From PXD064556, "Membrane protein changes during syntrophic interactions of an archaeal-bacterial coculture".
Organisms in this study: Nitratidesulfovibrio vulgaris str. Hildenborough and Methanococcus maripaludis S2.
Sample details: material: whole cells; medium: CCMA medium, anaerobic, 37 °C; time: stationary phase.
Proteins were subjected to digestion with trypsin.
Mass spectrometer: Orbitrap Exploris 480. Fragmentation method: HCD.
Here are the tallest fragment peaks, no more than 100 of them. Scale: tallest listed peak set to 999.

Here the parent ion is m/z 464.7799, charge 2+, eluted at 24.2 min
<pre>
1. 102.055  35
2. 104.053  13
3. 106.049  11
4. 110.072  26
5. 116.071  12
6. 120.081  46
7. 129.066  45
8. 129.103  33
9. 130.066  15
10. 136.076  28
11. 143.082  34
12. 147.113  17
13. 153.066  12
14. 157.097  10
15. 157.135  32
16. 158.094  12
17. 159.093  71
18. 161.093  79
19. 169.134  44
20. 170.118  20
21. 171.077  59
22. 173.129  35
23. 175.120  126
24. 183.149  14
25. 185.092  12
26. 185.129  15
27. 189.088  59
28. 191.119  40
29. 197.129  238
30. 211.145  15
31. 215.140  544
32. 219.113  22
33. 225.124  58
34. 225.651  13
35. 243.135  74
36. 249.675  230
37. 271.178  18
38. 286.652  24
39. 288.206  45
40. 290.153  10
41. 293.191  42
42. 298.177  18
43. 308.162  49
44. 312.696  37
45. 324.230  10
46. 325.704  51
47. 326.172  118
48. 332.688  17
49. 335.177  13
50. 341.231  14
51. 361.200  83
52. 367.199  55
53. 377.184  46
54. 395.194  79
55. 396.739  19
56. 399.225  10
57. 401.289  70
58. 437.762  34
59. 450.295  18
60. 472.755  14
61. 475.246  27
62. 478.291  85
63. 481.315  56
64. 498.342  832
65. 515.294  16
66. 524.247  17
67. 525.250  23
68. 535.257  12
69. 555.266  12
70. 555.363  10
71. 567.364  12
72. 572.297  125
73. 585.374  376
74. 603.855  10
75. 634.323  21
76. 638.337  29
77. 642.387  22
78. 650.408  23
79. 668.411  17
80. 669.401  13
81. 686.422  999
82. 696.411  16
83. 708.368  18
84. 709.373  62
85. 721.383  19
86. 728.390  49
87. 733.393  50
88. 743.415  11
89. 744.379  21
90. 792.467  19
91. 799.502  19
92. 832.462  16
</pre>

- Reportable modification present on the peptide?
  The answer is no.

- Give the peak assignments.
  686.422 is y6; 498.342 is y4; 215.140 is a2; 585.374 is y5; 249.675 is y4 2+; 175.120 is y1; 326.172 is b3-H2O; 161.093 is internal TS-CO; 243.135 is b2; 401.289 is y3; 171.077 is internal TS-H2O; 189.088 is internal TS; 225.124 is b2-H2O; 481.315 is y4-NH3; 288.206 is y2; 293.191 is y5 2+; 102.055 is a1; 799.502 is y7; 271.178 is y2-NH3; 298.177 is internal SPL; 668.411 is y6-H2O; 211.145 is internal PL; 183.149 is internal PL-CO; 669.401 is y6-NH3; 185.092 is internal SP; 158.094 is y1-NH3; 567.364 is y5-H2O; 157.097 is internal SP-CO; 399.225 is internal ITSP; 324.230 is internal PLL

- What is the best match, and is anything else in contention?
  1) EITSPLLR 0.99

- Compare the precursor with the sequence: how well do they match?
  Theoretical m/z 464.7767; mass error +6.8 ppm.